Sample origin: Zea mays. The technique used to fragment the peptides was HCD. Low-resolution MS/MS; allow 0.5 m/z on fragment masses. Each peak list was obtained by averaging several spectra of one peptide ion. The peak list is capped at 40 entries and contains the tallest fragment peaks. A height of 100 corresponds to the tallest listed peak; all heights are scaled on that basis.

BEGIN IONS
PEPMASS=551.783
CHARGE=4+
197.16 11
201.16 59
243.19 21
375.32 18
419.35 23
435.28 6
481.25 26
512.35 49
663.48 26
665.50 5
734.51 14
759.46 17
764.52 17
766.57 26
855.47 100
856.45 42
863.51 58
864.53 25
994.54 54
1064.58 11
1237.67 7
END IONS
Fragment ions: 375.32 = y3, 512.35 = y4, 855.47 = y7, 663.48 = b6, 734.51 = b7, 863.51 = b8, 994.54 = b9, 201.16 = a2, 856.45 = y7 isotope, 864.53 = b8 isotope
ID: VEIAHIAEMIELPMN(+0.98)HVEK
Posterior probability: 90%
Not ruled out: none in contention
Modifications: deamidation on N15; Theoretical neutral mass: 2203.1017 Da